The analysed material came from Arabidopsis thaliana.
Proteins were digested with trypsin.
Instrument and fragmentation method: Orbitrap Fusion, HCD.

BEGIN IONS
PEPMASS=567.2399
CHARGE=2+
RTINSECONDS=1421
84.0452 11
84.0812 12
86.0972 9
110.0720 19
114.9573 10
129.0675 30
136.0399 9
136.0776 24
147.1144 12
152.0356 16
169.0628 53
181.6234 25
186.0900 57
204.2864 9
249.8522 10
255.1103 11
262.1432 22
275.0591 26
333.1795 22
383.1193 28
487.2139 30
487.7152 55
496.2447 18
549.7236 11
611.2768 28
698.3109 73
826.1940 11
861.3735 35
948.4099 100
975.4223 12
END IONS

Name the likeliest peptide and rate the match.
GQSYSDYADK, 99%

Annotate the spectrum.
* 84.0452 = Q-NH3 immonium
* 84.0812 = K-NH3 immonium
* 136.0776 = Y immonium
* 147.1144 = y1
* 169.0628 = b2-NH3
* 186.0900 = b2
* 255.1103 = b3-H2O
* 262.1432 = y2
* 333.1795 = y3
* 496.2447 = y4
* 611.2768 = y5
* 698.3109 = y6
* 861.3735 = y7
* 948.4099 = y8

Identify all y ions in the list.
y1, y2, y3, y4, y5, y6, y7 and y8.

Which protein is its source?
(thale cress) hypothetical protein (AT9943_LOCUS22604, A0A7G2FNQ1), residues 377 to 386 (other genes whose proteins hold it: 4).

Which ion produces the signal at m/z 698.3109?
The peak at m/z 698.3109 is assigned to y6, which represents the last 6 residues (SDYADK), charge 1+.